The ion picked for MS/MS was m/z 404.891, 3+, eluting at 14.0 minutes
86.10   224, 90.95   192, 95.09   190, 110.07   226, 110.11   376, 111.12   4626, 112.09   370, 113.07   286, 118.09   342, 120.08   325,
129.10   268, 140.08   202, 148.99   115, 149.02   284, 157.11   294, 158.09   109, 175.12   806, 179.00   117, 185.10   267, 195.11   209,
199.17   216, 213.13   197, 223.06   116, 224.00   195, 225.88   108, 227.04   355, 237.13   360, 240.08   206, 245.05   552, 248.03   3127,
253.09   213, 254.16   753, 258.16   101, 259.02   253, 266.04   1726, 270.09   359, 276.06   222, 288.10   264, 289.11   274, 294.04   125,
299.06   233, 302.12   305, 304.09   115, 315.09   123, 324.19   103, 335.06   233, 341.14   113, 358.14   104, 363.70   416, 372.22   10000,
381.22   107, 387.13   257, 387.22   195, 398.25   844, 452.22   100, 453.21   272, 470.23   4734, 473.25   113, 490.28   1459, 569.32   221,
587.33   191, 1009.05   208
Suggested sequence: RTPDPRPFAR
Estimated probability: 90%
Modified residues: none; Calculated monoisotopic mass: 1211.6523 Da; Backbone bonds with an ion: 4 of 9; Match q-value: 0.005; Measured neutral mass: 1211.651 Da
Marked peaks:
86.10   224 n/a, 90.95   192 n/a, 95.09   190 n/a, 110.07   226 n/a, 110.11   376 n/a, 111.12   4626 n/a, 112.09   370 imm. R-NH3, 113.07   286 n/a, 118.09   342 n/a, 120.08   325 imm. F,
129.10   268 n/a, 140.08   202 n/a, 148.99   115 n/a, 149.02   284 n/a, 157.11   294 y1-H2O, 158.09   109 y1-NH3, 175.12   806 y1, 179.00   117 n/a, 185.10   267 n/a, 195.11   209 n/a,
199.17   216 n/a, 213.13   197 n/a, 223.06   116 n/a, 224.00   195 n/a, 225.88   108 n/a, 227.04   355 n/a, 237.13   360 n/a, 240.08   206 n/a, 245.05   552 n/a, 248.03   3127 n/a,
253.09   213 n/a, 254.16   753 int. PR, 258.16   101 b2, 259.02   253 n/a, 266.04   1726 n/a, 270.09   359 n/a, 276.06   222 n/a, 288.10   264 n/a, 289.11   274 n/a, 294.04   125 n/a,
299.06   233 n/a, 302.12   305 n/a, 304.09   115 n/a, 315.09   123 n/a, 324.19   103 n/a, 335.06   233 n/a, 341.14   113 n/a, 358.14   104 n/a, 363.70   416 y6-NH3++, 372.22   10000 y6++,
381.22   107 n/a, 387.13   257 n/a, 387.22   195 n/a, 398.25   844 n/a, 452.22   100 b4-H2O, 453.21   272 b4-NH3, 470.23   4734 b4, 473.25   113 y4-NH3, 490.28   1459 y4, 569.32   221 int. PRPFA,
587.33   191 n/a, 1009.05   208 n/a

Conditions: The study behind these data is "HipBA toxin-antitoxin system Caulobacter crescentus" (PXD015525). The sample material stems from Caulobacter vibrioides NA1000. Sample conditions: strain: NA1000; material: cells; genotype: wild type; time: exponential phase; medium: PYE; extract: SCX fraction, IMAC phosphopeptide enrichment. Proteins were proteolysed with trypsin. Peptides were fragmented with HCD and the spectra were recorded on Q Exactive.